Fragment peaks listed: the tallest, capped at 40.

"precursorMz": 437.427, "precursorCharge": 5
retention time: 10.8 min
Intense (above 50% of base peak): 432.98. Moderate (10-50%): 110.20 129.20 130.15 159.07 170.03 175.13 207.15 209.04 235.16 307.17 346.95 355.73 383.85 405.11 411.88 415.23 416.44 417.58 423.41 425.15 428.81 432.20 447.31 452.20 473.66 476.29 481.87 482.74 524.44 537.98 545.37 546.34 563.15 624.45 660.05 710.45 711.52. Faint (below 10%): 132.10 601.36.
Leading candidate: HVQRGDEAPGATTPASHRAPK
Estimated confidence: 0.90
Mods: none | Elemental formula: C91H147N33O30 | Calculated monoisotopic mass: 2182.0992 Da | Bond coverage: 5 of 20 | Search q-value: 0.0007 | Measured neutral mass: 2182.099 Da | Order taken from the database: H1-E7, P9-G10, A11-T13, A15-K21
Peak assignments:
129.20	y1-H2O
209.04	a2
383.85	y7(2+)
411.88	b7(2+)
432.20	y8(2+)
447.31	b8(2+)
524.44	b10(2+)

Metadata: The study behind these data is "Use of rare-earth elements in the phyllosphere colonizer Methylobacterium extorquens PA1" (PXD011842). Source species: Methylorubrum extorquens PA1. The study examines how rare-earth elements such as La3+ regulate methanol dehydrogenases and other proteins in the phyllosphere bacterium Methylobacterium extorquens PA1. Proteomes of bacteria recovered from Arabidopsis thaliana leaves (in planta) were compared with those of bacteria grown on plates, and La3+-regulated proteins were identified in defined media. Sample details: strain: PA1; material: bacterial cells. Proteolysis: trypsin. Instrument = Orbitrap Fusion; fragmentation = HCD. Fragments were measured at unit resolution, so match them within 0.5 m/z.